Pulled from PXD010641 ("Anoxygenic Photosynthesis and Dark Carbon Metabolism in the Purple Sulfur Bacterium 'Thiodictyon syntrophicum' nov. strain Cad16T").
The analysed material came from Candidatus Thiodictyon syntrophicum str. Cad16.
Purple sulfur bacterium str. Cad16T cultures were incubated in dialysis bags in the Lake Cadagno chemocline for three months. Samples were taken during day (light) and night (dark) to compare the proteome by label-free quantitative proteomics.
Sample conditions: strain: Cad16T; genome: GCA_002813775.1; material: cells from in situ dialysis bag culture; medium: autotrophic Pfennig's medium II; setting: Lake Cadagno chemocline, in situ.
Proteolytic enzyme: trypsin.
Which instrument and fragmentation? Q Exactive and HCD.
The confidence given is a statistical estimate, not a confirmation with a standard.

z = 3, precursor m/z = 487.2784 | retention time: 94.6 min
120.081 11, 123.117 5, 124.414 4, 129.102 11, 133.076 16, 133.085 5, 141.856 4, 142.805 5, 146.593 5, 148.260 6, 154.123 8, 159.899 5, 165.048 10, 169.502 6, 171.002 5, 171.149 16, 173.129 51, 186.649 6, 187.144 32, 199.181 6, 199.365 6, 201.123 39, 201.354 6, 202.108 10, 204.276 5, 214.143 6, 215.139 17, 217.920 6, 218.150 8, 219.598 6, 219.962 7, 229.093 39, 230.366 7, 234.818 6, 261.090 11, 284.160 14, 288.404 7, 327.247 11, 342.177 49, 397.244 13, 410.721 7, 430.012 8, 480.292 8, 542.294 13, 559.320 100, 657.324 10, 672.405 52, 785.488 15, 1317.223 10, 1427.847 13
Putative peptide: TVTLMELINNIAK
Estimated probability: 90%
Mods: none | Molecular formula: C64H114N16O20S | Error: +1.2 ppm | Explained intensity: 65% | Cleavages seen: 5 of 12 | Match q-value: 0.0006 | From protein: ATP synthase subunit beta (atpD, A0A2K8UHI3) | Neutral mass: 1458.813 Da
Annotation: y2 +AK = 218.150, y5 +NNI = 559.320, y6 +I = 672.405, y7 +L = 785.488, b2 +TV = 201.123, y1-18 = 129.102, y5-17 = 542.294, b3-18 = 284.160, b4-18 = 397.244, b6-18 = 657.324, a2 = 173.129, TL-28 internal = 187.144, TL internal = 215.139, NN internal = 229.093, ME internal = 261.090, INN internal = 342.177